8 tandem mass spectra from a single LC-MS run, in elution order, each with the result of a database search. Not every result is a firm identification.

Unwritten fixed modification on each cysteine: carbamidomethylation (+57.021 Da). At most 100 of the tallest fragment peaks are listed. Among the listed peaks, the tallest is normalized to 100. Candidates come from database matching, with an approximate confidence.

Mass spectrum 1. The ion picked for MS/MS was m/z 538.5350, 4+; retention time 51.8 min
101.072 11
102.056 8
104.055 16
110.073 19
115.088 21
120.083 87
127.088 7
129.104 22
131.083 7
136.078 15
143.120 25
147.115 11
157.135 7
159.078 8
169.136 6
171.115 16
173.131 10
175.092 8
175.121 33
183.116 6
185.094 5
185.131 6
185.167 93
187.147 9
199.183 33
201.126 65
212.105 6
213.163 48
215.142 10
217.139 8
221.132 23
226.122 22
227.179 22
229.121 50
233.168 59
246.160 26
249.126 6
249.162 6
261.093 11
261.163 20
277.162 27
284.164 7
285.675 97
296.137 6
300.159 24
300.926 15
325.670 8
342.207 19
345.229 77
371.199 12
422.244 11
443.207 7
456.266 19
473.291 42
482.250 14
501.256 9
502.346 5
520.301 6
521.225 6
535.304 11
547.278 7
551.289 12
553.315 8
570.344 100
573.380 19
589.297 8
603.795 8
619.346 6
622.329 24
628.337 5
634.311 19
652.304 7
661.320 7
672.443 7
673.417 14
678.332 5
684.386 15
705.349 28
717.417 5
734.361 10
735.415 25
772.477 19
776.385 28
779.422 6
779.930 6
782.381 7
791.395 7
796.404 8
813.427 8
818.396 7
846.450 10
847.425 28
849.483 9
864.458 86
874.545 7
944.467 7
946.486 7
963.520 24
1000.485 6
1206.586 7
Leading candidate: LFSAHFDKFLMENPQVAR as its M+1 isotope
Assignment confidence: firm
Matched intensity: 38%
Cleavages seen: 12 of 17
Explained peaks:
m/z 101.07: Imm-Q
m/z 102.06: Imm-E
m/z 104.06: Imm-M
m/z 110.07: Imm-H
m/z 120.08: Imm-F
m/z 175.12: y1
m/z 233.17: a2
m/z 246.16: y2
m/z 261.16: b2
m/z 277.16: y5-NH3++
m/z 285.68: y5++
m/z 296.14: int SAH
m/z 345.23: y3
m/z 443.21: int FSAH
m/z 456.27: y4-NH3
m/z 473.29: y4
m/z 520.30: int KFLM
m/z 547.28: b9++
m/z 553.32: y5-NH3
m/z 570.34: y5
m/z 684.39: y6
m/z 782.38: b13-NH3++
m/z 796.40: y7-NH3
m/z 813.43: y7
m/z 818.40: b7
m/z 944.47: y8
m/z 946.49: b8

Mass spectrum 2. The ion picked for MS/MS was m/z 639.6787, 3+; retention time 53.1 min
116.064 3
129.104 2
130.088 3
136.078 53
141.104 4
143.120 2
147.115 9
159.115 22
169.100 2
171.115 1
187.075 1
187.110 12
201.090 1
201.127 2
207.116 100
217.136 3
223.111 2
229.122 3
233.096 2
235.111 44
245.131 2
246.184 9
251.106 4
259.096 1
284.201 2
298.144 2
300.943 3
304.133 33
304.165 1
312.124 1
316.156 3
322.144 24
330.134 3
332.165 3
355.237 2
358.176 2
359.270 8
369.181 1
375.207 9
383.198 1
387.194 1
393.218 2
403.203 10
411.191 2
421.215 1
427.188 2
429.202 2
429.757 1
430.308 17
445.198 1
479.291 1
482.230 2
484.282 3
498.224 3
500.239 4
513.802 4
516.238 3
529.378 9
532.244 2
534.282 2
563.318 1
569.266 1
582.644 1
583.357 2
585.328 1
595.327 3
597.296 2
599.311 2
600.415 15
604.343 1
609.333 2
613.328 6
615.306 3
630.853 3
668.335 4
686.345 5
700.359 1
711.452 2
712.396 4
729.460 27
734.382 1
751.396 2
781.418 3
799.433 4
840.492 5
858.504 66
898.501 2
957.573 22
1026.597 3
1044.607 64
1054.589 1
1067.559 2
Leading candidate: not identified

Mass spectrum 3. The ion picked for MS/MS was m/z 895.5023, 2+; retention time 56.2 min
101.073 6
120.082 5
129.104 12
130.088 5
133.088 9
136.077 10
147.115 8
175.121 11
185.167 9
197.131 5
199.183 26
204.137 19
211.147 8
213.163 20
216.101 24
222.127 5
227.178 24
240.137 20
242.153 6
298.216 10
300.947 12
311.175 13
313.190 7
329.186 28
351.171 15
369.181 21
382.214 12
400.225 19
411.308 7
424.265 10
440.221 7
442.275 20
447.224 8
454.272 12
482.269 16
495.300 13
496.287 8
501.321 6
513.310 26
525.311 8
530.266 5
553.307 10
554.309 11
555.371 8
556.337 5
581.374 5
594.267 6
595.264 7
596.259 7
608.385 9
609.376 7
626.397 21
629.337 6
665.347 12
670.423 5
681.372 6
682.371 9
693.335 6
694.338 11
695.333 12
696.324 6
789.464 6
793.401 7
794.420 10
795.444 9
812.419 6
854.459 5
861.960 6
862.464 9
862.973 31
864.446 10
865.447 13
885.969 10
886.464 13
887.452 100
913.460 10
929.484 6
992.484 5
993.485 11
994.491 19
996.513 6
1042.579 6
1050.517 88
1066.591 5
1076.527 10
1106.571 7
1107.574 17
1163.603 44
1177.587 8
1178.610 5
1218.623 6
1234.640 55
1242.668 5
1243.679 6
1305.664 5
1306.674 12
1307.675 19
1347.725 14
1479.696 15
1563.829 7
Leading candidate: LISQLAIYPCEVNIR as its M+1 isotope
Assignment confidence: firm
Matched intensity: 40%
Cleavages seen: 8 of 14
From protein: GNAT family N-acetyltransferase (RAK27_10150, A0AAW9JU23)
Explained peaks:
m/z 101.07: Imm-Q
m/z 136.08: Imm-Y
m/z 175.12: y1
m/z 199.18: a2
m/z 227.18: b2
m/z 298.22: int LAI
m/z 311.18: int ISQ-H2O
m/z 313.19: int QLA
m/z 329.19: int ISQ
m/z 400.23: int SQLA
m/z 424.27: b4-H2O
m/z 442.28: b4
m/z 501.32: y4
m/z 608.39: b6-H2O
m/z 626.40: b6
m/z 887.45: y7
m/z 1050.52: y8
m/z 1163.60: y9
m/z 1234.64: y10
m/z 1347.73: y11

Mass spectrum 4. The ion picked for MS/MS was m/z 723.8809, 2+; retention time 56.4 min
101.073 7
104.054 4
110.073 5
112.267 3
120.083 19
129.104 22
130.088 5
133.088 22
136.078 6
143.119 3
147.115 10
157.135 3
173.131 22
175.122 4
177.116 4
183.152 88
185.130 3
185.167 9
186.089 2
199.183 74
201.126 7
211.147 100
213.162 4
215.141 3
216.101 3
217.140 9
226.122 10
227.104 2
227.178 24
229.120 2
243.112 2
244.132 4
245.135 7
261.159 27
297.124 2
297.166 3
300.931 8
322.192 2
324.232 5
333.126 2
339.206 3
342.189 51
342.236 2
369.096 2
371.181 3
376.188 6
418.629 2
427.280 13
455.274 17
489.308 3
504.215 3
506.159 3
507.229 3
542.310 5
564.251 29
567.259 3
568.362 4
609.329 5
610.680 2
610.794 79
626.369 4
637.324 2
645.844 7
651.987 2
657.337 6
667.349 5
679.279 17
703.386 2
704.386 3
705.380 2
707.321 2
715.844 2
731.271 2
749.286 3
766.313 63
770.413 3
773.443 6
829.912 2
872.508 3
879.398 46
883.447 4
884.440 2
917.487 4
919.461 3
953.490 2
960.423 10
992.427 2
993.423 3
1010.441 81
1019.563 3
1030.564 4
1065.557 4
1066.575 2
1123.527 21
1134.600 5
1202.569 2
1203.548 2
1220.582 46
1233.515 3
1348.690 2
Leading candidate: LIPLMISN[+0.9840]GMDNK
Assignment confidence: firm
Matched intensity: 76%
Cleavages seen: 11 of 12
From protein: dTDP-glucose 4,6-dehydratase (rfbB, A0AAW9K6B7)
Explained peaks:
m/z 104.05: Imm-M
m/z 129.10: y1-H2O
m/z 130.09: y1-NH3
m/z 147.12: y1
m/z 173.13: int IS-CO
m/z 183.15: int IP-CO
m/z 199.18: a2
m/z 201.13: int IS
m/z 211.15: int IP
m/z 217.14: int LM-CO
m/z 227.18: b2
m/z 244.13: y2-NH3
m/z 245.14: int LM
m/z 261.16: y2
m/z 324.23: b3
m/z 342.19: int PLM
m/z 376.19: y3
m/z 455.27: int IPLM
m/z 507.23: y4
m/z 542.31: int PLMIS
m/z 564.25: y5
m/z 568.36: b5
m/z 610.79: y11++
m/z 657.34: int PLMISN[+0.9840]
m/z 679.28: y6
m/z 749.29: y7-NH3
m/z 766.31: y7
m/z 879.40: y8
m/z 992.43: y9-H2O
m/z 993.42: y9-NH3
m/z 1010.44: y9
m/z 1123.53: y10
m/z 1202.57: y11-H2O
m/z 1203.55: y11-NH3
m/z 1220.58: y11

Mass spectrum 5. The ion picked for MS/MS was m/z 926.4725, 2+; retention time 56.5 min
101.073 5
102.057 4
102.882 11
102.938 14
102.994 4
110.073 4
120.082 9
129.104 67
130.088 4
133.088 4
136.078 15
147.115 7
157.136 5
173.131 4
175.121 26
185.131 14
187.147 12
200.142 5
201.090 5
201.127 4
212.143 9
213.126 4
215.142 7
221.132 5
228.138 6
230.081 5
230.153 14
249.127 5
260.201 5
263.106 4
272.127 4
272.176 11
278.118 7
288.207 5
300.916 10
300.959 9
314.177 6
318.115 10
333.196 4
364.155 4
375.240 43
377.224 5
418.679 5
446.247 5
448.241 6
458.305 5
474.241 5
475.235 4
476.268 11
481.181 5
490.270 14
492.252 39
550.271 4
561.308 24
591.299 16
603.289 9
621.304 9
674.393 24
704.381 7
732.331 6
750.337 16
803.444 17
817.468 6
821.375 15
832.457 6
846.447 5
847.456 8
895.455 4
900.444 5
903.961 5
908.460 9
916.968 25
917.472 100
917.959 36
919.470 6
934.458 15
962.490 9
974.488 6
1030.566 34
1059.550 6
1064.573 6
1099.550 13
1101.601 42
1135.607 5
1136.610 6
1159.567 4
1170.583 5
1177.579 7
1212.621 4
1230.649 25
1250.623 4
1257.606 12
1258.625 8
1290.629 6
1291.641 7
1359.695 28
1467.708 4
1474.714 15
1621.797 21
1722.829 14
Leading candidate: KTFDEEALNELADSIR as its M+1 isotope
Assignment confidence: firm
Matched intensity: 60%
Cleavages seen: 15 of 15
From protein: ParB/RepB/Spo0J family partition protein (RAK27_13050, A0AAW9K135)
Explained peaks:
m/z 102.06: Imm-E
m/z 120.08: Imm-F
m/z 157.14: int AL-CO
m/z 173.13: int SI-CO
m/z 175.12: y1
m/z 185.13: int AL
m/z 200.14: int LN-CO
m/z 201.09: int EA
m/z 201.13: int SI
m/z 212.14: b2-H2O
m/z 213.13: b2-NH3
m/z 221.13: int TF-CO
m/z 228.14: int LN
m/z 230.15: b2
m/z 249.13: int TF
m/z 263.11: int FD
m/z 288.21: y2
m/z 314.18: int EAL
m/z 364.16: int TFD
m/z 375.24: y3
m/z 377.22: b3
m/z 474.24: b4-H2O
m/z 490.27: y4
m/z 492.25: b4
m/z 561.31: y5
m/z 603.29: b5-H2O
m/z 621.30: b5
m/z 674.39: y6
m/z 732.33: b6-H2O
m/z 750.34: b6
m/z 803.44: y7
m/z 821.38: b7
m/z 900.44: y8-NH3
m/z 916.97: p-H2O++
m/z 917.47: y8
m/z 934.46: b8
m/z 1030.57: y9
m/z 1101.60: y10
m/z 1212.62: y11-H2O
m/z 1230.65: y11
m/z 1290.63: b11
m/z 1291.64: b11 13C
m/z 1359.70: y12
m/z 1474.71: y13
m/z 1621.80: y14
m/z 1722.83: y15

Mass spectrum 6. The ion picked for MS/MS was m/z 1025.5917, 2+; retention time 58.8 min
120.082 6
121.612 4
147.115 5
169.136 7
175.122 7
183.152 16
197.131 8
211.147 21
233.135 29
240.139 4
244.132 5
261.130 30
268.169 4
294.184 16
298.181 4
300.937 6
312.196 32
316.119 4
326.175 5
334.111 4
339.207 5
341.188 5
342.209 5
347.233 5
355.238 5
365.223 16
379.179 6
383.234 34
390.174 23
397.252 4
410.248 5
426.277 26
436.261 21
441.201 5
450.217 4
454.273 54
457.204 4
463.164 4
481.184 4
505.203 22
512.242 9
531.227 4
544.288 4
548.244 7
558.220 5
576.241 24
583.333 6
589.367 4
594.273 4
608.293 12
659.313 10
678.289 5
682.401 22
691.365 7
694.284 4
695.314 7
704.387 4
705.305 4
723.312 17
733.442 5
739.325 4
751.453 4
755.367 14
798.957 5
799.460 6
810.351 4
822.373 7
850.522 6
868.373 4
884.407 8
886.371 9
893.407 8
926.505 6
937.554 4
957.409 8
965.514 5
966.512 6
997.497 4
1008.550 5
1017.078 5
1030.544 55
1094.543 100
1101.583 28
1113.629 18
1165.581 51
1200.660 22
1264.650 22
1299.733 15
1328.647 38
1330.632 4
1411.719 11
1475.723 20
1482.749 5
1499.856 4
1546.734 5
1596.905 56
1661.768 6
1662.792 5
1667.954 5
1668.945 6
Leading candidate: PLTAAPSIVSPAQLDELSIK
Assignment confidence: firm
Matched intensity: 35%
Cleavages seen: 12 of 19
From protein: Aspartate--tRNA(Asp/Asn) ligase (aspS, A0AAW9K0X2)
Explained peaks:
m/z 147.12: y1
m/z 183.15: a2
m/z 211.15: b2
m/z 240.14: int AAP
m/z 244.13: int TAA
m/z 294.18: b3-H2O
m/z 298.18: int PSI
m/z 312.20: b3
m/z 341.19: int TAAP
m/z 347.23: y3
m/z 355.24: a4
m/z 365.22: b4-H2O
m/z 383.23: b4
m/z 397.25: int PSIV
m/z 410.25: int PAQL
m/z 426.28: a5
m/z 436.26: b5-H2O
m/z 454.27: b5
m/z 589.37: y5
m/z 704.39: y6
m/z 798.96: y15++
m/z 799.46: y7-H2O
m/z 850.52: b9
m/z 937.55: b10
m/z 1017.08: p-NH3++
m/z 1113.63: y10
m/z 1200.66: y11
m/z 1299.73: y12
m/z 1499.86: y14
m/z 1596.91: y15
m/z 1667.95: y16
m/z 1668.95: y16 13C

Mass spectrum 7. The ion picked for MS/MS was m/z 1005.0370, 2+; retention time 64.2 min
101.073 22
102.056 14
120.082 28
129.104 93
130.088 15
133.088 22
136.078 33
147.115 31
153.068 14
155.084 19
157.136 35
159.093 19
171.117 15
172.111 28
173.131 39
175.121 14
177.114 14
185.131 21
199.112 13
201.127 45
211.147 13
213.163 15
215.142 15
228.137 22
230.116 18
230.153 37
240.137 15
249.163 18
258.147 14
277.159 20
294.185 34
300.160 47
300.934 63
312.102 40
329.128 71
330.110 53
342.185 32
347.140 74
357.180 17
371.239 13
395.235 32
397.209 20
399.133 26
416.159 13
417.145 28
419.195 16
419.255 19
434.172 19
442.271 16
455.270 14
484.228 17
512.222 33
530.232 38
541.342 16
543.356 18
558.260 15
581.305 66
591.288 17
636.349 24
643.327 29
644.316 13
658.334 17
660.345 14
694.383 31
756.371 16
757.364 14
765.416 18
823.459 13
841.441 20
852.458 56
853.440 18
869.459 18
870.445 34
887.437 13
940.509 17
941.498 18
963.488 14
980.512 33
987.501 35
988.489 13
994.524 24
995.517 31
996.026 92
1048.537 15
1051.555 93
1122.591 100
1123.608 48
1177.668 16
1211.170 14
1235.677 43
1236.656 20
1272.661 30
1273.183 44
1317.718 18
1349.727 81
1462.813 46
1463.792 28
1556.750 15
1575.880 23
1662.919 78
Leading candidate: QW[+31.9898]SLLNLAAQSALGETKF
Assignment confidence: good
Matched intensity: 58%
Cleavages seen: 14 of 17
From protein: FAD-dependent oxidoreductase (RAK27_10280, A0AAW9K4C9)
Explained peaks:
m/z 101.07: a1
m/z 102.06: Imm-E
m/z 120.08: Imm-F
m/z 157.14: int LA-CO
m/z 159.09: Imm-W
m/z 171.12: int LG
m/z 173.13: int SL-CO
m/z 185.13: int LA
m/z 201.13: int SL
m/z 228.14: int LN
m/z 230.15: int TK
m/z 277.16: y2-NH3
m/z 294.19: y2
m/z 300.16: int LGE
m/z 329.13: b2-H2O
m/z 330.11: b2-NH3
m/z 347.14: b2
m/z 395.24: y3
m/z 416.16: b3-H2O
m/z 417.15: b3-NH3
m/z 419.20: int W[+31.9898]SL
m/z 434.17: b3
m/z 530.23: b4-NH3
m/z 581.31: y5
m/z 643.33: b5-NH3
m/z 660.35: b5
m/z 694.38: y6
m/z 756.37: b6-H2O
m/z 757.36: b6-NH3
m/z 765.42: y7
m/z 823.46: y16-NH3++
m/z 852.46: y8
m/z 869.46: b7-H2O
m/z 870.45: b7-NH3
m/z 940.51: b8-H2O
m/z 941.50: b8-NH3
m/z 963.49: y9-NH3
m/z 980.51: y9
m/z 996.03: p-H2O++
m/z 1051.56: y10
m/z 1122.59: y11
m/z 1235.68: y12
m/z 1349.73: y13
m/z 1462.81: y14
m/z 1575.88: y15
m/z 1662.92: y16

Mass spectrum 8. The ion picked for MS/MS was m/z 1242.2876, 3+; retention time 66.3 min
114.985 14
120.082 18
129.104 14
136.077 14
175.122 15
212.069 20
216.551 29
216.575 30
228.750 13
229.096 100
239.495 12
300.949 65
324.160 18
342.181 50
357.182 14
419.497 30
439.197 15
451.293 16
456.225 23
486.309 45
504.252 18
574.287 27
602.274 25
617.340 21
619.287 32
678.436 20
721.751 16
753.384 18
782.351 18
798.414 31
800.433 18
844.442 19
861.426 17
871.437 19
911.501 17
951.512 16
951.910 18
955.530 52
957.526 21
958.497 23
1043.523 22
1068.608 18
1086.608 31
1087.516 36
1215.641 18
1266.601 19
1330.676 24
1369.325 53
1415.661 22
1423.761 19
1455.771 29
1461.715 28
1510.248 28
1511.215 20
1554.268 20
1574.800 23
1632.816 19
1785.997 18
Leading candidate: NNINYYIQAVNTAITDTEDNGELLNEHFEVIR as its M+2 isotope
Assignment confidence: tentative
Also possible: NNINYYIQAVNTAITDTEDN[+0.9840]GELLNEHFEVIR as its M+1 isotope - tentative
The extra dalton could be deamidation or an isotope peak.
From protein: LXG domain-containing protein (RAK27_02910, A0AAW9JZ42)
Explained peaks, taking the likeliest candidate:
m/z 120.08: Imm-F
m/z 136.08: Imm-Y
m/z 175.12: y1
m/z 212.07: b2-NH3
m/z 229.10: b2
m/z 324.16: b3-H2O
m/z 342.18: b3
m/z 357.18: int LNE
m/z 439.20: b4-NH3
m/z 456.23: b4
m/z 619.29: b5
m/z 782.35: b6
m/z 800.43: y6
m/z 1043.52: y8
m/z 1455.77: y12
m/z 1461.72: b13-H2O
m/z 1574.80: b14-H2O

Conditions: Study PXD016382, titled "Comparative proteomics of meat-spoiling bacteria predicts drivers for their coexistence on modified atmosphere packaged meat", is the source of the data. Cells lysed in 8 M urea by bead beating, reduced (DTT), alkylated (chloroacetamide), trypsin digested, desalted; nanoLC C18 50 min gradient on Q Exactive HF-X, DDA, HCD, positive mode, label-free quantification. Experimental condition: material: bacterial cells; medium: meat simulation medium; time: exponential growth phase. Proteins were digested with trypsin. Instrument: Q Exactive HF-X (fragmentation by HCD).